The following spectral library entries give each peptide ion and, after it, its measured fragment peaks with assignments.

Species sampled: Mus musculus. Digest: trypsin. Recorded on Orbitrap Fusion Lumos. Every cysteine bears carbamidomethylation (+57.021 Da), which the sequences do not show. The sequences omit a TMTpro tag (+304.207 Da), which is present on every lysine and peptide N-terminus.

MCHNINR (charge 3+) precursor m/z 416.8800
110.071	100	H immonium
112.087	6	R-NH3 immonium
113.071	2	?
115.086	5	?
116.016	5	?
116.055	1	?
116.070	5	?
118.062	3	?
120.069	6	?
120.081	2	?
122.071	1	?
138.066	1	?
140.045	1	?
140.082	1	?
141.102	3	?
146.079	1	?
147.088	1	?
148.092	1	?
149.089	1	?
150.098	2	?
151.095	2	?
155.092	2	?
155.118	4	?
157.072	4	?
157.108	2	y1-H2O
158.092	12	y1-NH3
165.077	1	?
166.061	1	?
166.086	2	?
173.149	2	?
175.119	36	y1
176.081	1	?
177.084	2	?
177.090	2	?
179.092	3	?
183.113	5	?
185.103	2	?
191.093	1	?
193.108	2	?
195.076	3	?
196.060	2	?
196.071	3	?
200.139	15	int. NI-CO
205.141	2	?
206.138	1	?
207.087	6	?
209.103	2	?
210.087	1	?
211.107	4	?
212.103	3	?
213.087	2	?
225.080	1	?
228.134	5	int. NI
229.129	2	?
230.170	7	?
235.082	3	?
237.098	2	?
238.082	6	?
238.118	2	?
248.194	2	?
252.109	11	int. HN
253.075	6	?
255.108	11	?
272.135	18	y2-NH3
281.070	3	?
289.161	9	y2
298.096	11	int. CH
304.230	3	?
305.214	28	tag ion
323.224	3	?
346.973	6	?
347.182	3	?
348.256	12	?
353.178	2	?
360.256	3	?
385.219	2	y3-NH3
395.112	2	?
395.203	2	?
402.245	10	y3
408.259	22	a1
412.139	4	int. CHN
412.230	2	?
435.251	1	?
436.254	32	b1
451.319	3	?
453.281	4	?
464.225	2	?
479.234	1	int. HNIN
482.235	2	?
499.262	8	y4-NH3
505.275	7	?
516.288	17	y4
527.257	2	?
561.278	1	?
568.289	11	a2
596.284	10	b2
636.320	2	y5-NH3
653.347	5	y5
796.350	1	y6-NH3
813.377	4	y6
Posterior probability: 99%

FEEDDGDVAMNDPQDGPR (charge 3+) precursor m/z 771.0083
110.071	4	?
136.075	11	?
143.081	3	?
143.117	3	?
158.092	5	y1-NH3
167.081	3	?
173.055	3	int. DG
173.149	3	?
175.089	4	?
175.118	22	y1
181.579	8	?
185.092	4	?
202.082	3	?
215.113	3	?
226.118	5	int. PQ
227.065	3	int. ED-H2O
230.170	33	?
231.061	5	int. DD
245.076	3	int. ED
248.086	3	?
248.193	5	?
255.145	4	y2-NH3
258.090	5	?
272.171	5	y2
288.082	6	int. DDG
304.210	5	?
305.214	19	tag ion
312.166	5	y3-NH3
323.224	9	?
329.193	66	y3
335.169	3	y6(2+)
341.145	5	int. DPQ
342.092	3	?
388.163	3	?
388.287	4	?
390.304	3	?
392.246	3	?
418.297	7	?
419.256	5	?
420.240	4	?
424.288	7	a1
434.255	3	?
450.317	5	?
451.319	26	?
452.282	22	b1
468.279	3	?
501.245	12	?
531.339	3	?
532.340	6	?
533.323	4	?
538.224	3	?
553.329	4	a2
562.344	3	?
572.279	3	y5
579.379	4	?
581.325	23	b2
609.388	16	?
634.400	9	?
635.277	3	?
635.404	19	?
639.338	3	?
646.366	5	?
647.367	12	?
669.330	100	y6
678.361	4	?
682.373	3	a3
702.445	6	?
708.456	8	?
710.367	20	b3
716.372	3	?
717.318	4	?
753.380	4	?
754.389	5	?
764.351	3	?
784.357	5	y7
789.372	3	?
825.393	16	b4
881.372	3	y8-NH3
894.484	3	?
895.486	4	?
898.399	11	y8
906.445	8	?
907.452	8	?
940.420	8	b5
952.483	3	?
997.441	5	b6
1012.416	3	y9-NH3
1029.439	11	y9
1040.503	4	?
1094.457	7	b7-H2O
1100.476	12	y10
1112.468	82	b7
1122.509	6	?
1211.535	4	b8
1380.634	4	?
1382.613	4	?
1384.642	18	?
1386.630	4	?
1387.620	6	?
1976.084	3	?
Posterior probability: 99%

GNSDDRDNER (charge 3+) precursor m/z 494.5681
110.071	30	?
112.087	12	R-NH3 immonium
113.071	3	?
115.086	6	?
116.070	6	?
120.068	5	?
136.075	9	?
139.050	4	?
142.122	4	?
147.076	7	?
157.060	11	?
157.108	5	y1-H2O
158.092	11	y1-NH3
175.071	7	?
175.119	82	y1
176.081	3	?
193.082	6	?
202.082	5	?
214.082	4	?
221.103	5	?
230.170	9	?
232.140	4	?
244.092	5	?
248.113	4	?
249.098	8	?
255.108	7	?
272.135	5	?
272.172	5	?
284.171	7	?
285.150	8	?
294.159	6	?
304.161	7	y2
305.214	14	tag ion
323.224	24	?
336.656	8	y5-NH3(2+)
343.183	4	?
348.957	3	?
362.236	34	b1
379.261	4	?
380.788	4	?
387.162	4	int. DDR
395.863	5	?
398.796	6	?
418.204	41	y3
421.272	7	?
431.256	10	?
440.795	5	?
449.268	24	?
458.766	9	?
458.805	8	?
472.244	6	?
476.279	15	b2
476.777	23	?
500.277	9	?
508.304	7	?
512.734	15	?
515.221	6	y4-H2O
518.289	19	?
530.745	5	?
532.749	5	b7(2+)
533.231	21	y4
533.258	4	?
536.299	19	?
570.289	4	?
575.771	4	?
585.639	8	?
602.253	5	?
611.816	12	?
617.754	5	?
629.806	4	?
630.247	8	?
648.258	4	?
651.852	4	?
655.280	11	?
667.336	5	?
672.307	7	y5-NH3
678.339	20	b4
689.332	40	y5
737.370	4	?
787.333	20	y6-NH3
804.359	84	y6
831.416	5	?
902.362	6	y7-NH3
909.371	7	?
989.394	8	y8-NH3
1117.450	4	?
1121.576	11	?
1152.455	7	?
1160.456	7	?
1267.660	9	?
1284.682	14	?
1306.539	10	?
1321.554	11	?
1325.570	100	?
1348.751	7	?
1350.670	17	?
1438.709	11	?
1481.690	36	precursor
1841.937	7	?
1928.967	10	?
Posterior probability: 99%